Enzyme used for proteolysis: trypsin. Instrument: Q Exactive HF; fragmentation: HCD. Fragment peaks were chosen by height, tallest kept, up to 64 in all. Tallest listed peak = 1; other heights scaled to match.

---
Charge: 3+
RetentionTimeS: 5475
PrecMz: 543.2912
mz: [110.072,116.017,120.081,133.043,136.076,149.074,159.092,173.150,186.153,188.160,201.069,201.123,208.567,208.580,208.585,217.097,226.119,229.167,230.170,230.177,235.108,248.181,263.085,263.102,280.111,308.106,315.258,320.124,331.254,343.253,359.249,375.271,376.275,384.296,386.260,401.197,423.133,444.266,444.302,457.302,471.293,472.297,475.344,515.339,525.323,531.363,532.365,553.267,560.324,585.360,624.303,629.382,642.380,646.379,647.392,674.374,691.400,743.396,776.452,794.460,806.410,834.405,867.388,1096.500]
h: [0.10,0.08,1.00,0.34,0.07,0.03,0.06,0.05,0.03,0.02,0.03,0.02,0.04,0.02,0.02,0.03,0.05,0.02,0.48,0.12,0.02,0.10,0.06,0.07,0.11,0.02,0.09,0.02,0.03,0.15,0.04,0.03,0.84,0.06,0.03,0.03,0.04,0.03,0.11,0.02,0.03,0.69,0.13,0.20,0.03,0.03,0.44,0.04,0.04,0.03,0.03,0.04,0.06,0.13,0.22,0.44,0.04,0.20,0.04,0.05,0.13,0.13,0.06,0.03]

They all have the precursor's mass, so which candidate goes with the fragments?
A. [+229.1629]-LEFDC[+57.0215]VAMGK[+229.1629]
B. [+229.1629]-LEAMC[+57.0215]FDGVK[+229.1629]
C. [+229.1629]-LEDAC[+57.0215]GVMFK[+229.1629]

Answer: B, [+229.1629]-LEAMC[+57.0215]FDGVK[+229.1629]. The b and y ions that match come to 3 for A, 10 for B and 3 for C.

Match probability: 99%
Labelled peaks: 120.081 is imm(F) | 376.275 is y1 | 472.297 is b2 | 230.170 is intact tag | 532.365 is y3 | 674.374 is b4 | 133.043 is imm(C(cam)) | 647.392 is y4 | 515.339 is a3 | 343.253 is b1 | 646.379 is a4 | 806.410 is a5 | 475.344 is y2 | 834.405 is b5 | 280.111 is internal-C[+57.0215]F-CO | 444.302 is a2 | 315.258 is a1 | 263.102 is internal-FD | 794.460 is y5 | 629.382 is y4-H2O | 423.133 is internal-C[+57.0215]FD | 359.249 is y1-NH3 | 776.452 is y5-H2O | 1096.500 is b7 | 525.323 is b3-H2O | 320.124 is internal-FDG | 308.106 is internal-C[+57.0215]F | 235.108 is internal-FD-CO